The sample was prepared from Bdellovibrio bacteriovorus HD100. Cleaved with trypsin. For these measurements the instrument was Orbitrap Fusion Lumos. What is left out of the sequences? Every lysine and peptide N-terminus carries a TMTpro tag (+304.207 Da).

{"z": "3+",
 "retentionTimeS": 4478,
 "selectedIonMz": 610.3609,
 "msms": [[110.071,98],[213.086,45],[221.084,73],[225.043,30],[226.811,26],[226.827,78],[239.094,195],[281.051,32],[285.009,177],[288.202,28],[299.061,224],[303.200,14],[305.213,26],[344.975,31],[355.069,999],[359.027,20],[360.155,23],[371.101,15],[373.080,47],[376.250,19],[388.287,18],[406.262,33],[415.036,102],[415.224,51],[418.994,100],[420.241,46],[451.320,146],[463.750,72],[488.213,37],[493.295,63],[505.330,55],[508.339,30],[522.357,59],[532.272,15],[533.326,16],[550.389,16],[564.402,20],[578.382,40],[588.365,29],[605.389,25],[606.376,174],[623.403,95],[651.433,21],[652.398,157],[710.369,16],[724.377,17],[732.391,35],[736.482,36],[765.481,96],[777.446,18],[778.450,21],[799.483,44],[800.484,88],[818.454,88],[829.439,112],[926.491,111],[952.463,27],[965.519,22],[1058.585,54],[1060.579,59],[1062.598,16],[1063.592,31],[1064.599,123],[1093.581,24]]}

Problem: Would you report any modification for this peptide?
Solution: Modifications to report: none.

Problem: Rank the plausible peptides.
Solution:
1. TSIPDFQITAK [0.99]

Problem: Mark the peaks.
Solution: 303.20 (y3-H2O++); 305.21 (cleaved tag); 406.26 (b1); 451.32 (y1); 493.30 (b2); 505.33 (y2-NH3); 522.36 (y2); 578.38 (a3); 588.37 (b3-H2O); 605.39 (y3-H2O); 606.38 (b3); 623.40 (y3); 736.48 (y4); 818.45 (b5); 965.52 (b6); 1093.58 (b7)

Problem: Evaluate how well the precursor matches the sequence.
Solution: With a calculated m/z of 610.3603, the error comes to +0.9 ppm.

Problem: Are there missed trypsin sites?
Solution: None were missed.

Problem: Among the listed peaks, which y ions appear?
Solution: y1, y2, y3 and y4.

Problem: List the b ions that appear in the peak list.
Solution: b1, b2, b3, b5, b6 and b7.